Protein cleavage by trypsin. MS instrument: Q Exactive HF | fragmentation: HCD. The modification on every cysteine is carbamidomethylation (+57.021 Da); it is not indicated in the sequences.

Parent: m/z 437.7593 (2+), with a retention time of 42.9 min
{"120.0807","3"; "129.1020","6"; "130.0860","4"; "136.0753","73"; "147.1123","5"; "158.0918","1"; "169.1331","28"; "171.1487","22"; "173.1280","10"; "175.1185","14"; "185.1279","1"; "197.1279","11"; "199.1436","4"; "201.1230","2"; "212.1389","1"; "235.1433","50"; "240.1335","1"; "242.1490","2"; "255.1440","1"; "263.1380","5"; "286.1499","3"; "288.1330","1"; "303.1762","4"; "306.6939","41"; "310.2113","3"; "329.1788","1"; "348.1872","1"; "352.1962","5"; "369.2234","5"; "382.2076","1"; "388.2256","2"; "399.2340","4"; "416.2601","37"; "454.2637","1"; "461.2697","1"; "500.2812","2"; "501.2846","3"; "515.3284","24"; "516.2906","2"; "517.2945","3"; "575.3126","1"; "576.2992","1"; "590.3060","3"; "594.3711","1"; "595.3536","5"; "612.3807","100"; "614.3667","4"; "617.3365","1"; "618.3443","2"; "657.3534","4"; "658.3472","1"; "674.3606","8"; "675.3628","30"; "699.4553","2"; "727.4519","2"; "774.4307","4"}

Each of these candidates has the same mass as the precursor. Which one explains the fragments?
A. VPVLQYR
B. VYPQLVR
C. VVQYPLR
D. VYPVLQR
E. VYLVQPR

Answer: D, VYPVLQR. In terms of matched b and y ions, the counts are 3 for A, 6 for B, 3 for C, 8 for D and 5 for E.

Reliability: secure
Assignments:
y5+	612.3807
Imm-Y	136.0753
a2+	235.1433
y5++	306.6939
y3+	416.2601
internal-PV-CO	169.1331
y4+	515.3284
y1+	175.1185
internal-PV	197.1279
b2+	263.1380
y5-NH3+	595.3536
y2+	303.1762
y3-NH3+	399.2340
y2-NH3+	286.1499
internal-PVL	310.2113
internal-LQ	242.1490
y6++	388.2256
y1-NH3+	158.0918
Likely co-fragmented peptide: VVGTFPPR [z=2] - b2+ 199.1436, y3+ 369.2234, y4+ 516.2906, y5+ 617.3365, y6+ 674.3606